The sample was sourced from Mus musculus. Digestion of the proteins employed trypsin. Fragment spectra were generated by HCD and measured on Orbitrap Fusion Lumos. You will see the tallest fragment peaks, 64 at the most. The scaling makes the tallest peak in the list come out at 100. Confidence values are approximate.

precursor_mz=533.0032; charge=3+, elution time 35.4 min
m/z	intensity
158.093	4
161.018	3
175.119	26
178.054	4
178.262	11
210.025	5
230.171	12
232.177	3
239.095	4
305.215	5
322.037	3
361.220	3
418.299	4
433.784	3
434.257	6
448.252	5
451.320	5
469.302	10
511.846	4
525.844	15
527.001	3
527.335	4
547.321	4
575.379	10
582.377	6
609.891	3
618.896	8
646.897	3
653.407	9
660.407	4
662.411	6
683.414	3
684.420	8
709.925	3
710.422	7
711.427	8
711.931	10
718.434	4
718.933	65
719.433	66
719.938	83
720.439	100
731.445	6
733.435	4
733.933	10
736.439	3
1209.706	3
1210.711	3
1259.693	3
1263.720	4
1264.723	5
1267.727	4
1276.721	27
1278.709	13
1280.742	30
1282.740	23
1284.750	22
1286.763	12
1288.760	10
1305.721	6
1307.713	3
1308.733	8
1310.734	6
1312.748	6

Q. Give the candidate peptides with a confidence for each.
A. (tmtpro)-EK(tmtpro)ALVSSVR
Certainty: 0.99

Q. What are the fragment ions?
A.
  175.119 y1
  525.844 b4^2+
  469.302 b3^2+
  575.379 b5^2+
  653.407 b7-H2O^2+
  618.896 b6^2+
  582.377 y8^2+
  731.445 y7
  662.411 b7^2+
  434.257 b1
  448.252 y4
  305.215 cleaved tag
  527.335 precursor-H2O^3+ isotope
  158.093 y1-NH3
  660.407 y6
  547.321 y5
  527.001 precursor-H2O^3+
  433.784 b2^2+
  609.891 b6-H2O^2+
  361.220 y3

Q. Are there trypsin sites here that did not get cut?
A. No cut occurred after K2, so the count is 1.

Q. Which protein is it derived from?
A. Albumin (Alb, P07724), residues 211 to 219.

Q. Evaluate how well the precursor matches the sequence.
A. By calculation the m/z is 533.0025, which means an error of +1.4 ppm.